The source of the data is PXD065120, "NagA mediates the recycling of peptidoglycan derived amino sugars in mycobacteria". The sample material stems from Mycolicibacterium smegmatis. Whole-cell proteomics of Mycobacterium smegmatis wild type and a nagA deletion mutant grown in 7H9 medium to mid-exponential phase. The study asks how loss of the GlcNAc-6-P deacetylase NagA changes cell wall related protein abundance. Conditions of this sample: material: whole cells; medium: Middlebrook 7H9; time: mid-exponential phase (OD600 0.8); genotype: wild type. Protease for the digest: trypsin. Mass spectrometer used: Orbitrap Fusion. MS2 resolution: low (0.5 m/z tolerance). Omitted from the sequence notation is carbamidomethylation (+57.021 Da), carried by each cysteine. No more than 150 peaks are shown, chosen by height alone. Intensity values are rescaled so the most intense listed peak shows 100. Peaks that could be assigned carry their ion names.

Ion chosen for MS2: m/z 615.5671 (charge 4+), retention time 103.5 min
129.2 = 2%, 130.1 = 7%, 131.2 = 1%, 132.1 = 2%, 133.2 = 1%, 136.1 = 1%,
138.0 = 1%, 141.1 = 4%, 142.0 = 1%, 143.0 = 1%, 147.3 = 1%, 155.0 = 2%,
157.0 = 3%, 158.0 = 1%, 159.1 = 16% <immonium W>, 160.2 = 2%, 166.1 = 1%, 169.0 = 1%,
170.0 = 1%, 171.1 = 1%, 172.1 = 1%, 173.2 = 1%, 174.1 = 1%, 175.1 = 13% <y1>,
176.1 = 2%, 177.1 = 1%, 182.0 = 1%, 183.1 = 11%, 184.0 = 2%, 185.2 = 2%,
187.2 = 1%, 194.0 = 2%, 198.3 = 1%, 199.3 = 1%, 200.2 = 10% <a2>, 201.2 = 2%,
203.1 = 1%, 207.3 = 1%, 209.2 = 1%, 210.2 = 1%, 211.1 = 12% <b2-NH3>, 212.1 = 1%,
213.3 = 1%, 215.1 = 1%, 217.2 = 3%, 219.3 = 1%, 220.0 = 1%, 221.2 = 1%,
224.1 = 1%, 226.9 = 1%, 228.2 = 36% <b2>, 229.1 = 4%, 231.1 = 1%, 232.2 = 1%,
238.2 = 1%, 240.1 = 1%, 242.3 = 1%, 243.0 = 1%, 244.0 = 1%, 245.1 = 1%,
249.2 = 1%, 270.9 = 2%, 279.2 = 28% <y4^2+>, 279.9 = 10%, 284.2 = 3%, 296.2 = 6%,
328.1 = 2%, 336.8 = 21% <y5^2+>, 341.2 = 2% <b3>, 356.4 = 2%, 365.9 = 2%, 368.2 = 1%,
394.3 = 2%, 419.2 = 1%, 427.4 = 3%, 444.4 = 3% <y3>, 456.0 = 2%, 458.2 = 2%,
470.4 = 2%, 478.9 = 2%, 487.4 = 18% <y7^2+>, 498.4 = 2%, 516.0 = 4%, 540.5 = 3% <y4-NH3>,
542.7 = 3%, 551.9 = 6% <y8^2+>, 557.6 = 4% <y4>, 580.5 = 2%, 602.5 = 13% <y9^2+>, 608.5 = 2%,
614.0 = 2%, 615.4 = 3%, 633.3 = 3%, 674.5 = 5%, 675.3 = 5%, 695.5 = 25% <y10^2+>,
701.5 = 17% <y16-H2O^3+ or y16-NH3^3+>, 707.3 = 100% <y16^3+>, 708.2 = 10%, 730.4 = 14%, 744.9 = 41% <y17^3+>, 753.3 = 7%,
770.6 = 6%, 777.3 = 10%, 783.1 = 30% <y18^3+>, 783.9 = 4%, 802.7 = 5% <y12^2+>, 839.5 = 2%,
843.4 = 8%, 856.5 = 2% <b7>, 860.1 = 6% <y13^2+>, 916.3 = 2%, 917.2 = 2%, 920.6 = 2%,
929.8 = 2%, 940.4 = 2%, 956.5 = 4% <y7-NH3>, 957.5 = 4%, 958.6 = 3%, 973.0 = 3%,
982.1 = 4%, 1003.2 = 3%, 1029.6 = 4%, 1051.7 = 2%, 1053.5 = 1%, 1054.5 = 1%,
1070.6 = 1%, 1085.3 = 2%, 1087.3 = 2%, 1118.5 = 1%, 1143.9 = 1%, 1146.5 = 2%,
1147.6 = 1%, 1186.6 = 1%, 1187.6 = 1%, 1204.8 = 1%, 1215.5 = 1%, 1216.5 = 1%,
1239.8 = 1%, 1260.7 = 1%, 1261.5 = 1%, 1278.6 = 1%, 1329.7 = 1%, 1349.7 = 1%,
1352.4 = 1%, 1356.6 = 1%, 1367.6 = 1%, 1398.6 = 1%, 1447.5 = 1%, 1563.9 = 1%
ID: LNLPFRDVDWTEWDDLLRR - 99%
Modified residues: none | Theoretical neutral mass: 2458.2393 Da | Error: -0.0 ppm | Share of listed intensity explained: 61% | Residues whose order the peaks leave open: P4-R6, V8-D9, W13-D14, L17-R18